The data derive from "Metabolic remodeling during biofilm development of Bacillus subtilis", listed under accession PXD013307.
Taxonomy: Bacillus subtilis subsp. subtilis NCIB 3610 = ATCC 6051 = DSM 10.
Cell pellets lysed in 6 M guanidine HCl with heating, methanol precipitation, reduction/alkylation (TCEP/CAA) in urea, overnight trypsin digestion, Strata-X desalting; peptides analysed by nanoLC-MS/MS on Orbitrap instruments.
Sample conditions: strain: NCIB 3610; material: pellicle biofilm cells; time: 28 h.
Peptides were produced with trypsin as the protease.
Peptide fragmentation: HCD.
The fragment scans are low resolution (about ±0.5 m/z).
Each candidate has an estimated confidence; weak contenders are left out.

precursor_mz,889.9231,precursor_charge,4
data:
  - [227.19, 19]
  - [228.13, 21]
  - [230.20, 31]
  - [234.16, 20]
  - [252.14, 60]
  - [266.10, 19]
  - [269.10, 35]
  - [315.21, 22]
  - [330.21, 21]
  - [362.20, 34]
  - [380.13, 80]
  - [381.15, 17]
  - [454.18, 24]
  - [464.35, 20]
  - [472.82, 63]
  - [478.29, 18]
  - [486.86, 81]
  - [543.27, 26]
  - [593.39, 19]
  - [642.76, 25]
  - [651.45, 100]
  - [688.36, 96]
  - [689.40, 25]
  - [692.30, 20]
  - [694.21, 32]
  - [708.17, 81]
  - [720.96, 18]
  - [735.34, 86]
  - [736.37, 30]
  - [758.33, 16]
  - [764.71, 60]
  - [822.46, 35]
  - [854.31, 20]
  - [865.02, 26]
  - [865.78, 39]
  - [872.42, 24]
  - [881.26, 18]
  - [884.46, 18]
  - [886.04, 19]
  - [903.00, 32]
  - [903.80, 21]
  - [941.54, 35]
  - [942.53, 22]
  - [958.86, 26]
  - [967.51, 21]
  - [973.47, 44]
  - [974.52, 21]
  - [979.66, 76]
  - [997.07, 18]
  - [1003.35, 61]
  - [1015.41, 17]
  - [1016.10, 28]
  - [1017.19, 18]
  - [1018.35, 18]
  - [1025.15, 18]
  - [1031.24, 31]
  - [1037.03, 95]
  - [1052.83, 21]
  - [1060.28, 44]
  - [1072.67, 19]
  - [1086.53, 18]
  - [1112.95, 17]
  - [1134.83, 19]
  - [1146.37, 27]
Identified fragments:
362.20,y3
735.34,y6
872.42,y7
973.47,y8
1086.53,y9
884.46,y15++
1015.41,y17++
252.14,b3
380.13,b4
486.86,b9++
543.27,b10++
651.45,b12++
967.51,b18++
234.16,b3-H2O
381.15,b4 iso1
736.37,y6 iso1
974.52,y8 iso1
Interpretation: GGHQPEDNHITDLLFDGSMFMQITHPYINTK
Estimated confidence: confident
Calculated mass: 3555.6551 Da | Share of listed intensity explained: 32% | Source protein: Hydroxymethylpyrimidine/phosphomethylpyrimidine kinase (thiD, O31620) | Neutral mass: 3555.663 Da | Order not fixed by the main ion series: G1-H3, P5-H9, T11-D12, F15-D16, G17-S18, M19-Q22, P26-I28, N29-K31